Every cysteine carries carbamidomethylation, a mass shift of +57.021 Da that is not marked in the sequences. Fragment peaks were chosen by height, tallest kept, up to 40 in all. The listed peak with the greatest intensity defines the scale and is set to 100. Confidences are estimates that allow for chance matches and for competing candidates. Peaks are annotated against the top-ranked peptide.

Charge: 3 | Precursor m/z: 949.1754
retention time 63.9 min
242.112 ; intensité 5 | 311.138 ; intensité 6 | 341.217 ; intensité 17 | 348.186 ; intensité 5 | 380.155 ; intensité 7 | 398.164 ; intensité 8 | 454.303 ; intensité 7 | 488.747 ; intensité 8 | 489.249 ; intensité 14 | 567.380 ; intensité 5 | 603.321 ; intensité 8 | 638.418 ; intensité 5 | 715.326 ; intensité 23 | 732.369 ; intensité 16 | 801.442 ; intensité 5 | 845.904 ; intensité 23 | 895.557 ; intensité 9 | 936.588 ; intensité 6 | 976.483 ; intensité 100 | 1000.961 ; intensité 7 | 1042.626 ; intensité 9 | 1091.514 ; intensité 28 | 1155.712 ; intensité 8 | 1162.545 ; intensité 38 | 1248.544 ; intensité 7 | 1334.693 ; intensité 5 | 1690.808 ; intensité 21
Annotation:
y5 603.321
y6 +E 732.369
y8 +PF 976.483
y8 2+ 488.747
y9 +D 1091.514
y10 +A 1162.545
y16 1690.808
y16 2+ 845.904
b3 +VLQ 341.217
b4 +L 454.303
b5 +L 567.380
b6 +A 638.418
b9 +SGL 895.557
b10 +F 1042.626
b11 +L 1155.712
y6-NH3 715.326
internal PGS 242.112
Match: VLQLLASGLFLPGSSSIADPFETNNVR
Conf.: good, 90%
Modified residues: none
Monoisotopic mass: 2844.5022 Da
Error: +0.8 ppm
Explained intensity: 83%
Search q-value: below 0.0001
Protein match: DZF domain-containing protein (NEZAVI_LOCUS1728, A0A9P0E2J1)
Measured neutral mass: 2844.504 Da
Order not shown by the fragments: V1-Q3, S7-L9, P12-I17, P20-F21, T23-R27

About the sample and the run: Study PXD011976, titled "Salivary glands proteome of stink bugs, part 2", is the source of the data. Sample species: Nezara viridula. Experimental condition: material: salivary glands; sex and stage: mature female; extract: soluble protein extract, trypsin digest. Proteins were digested with trypsin. Acquisition was done on Q Exactive Plus.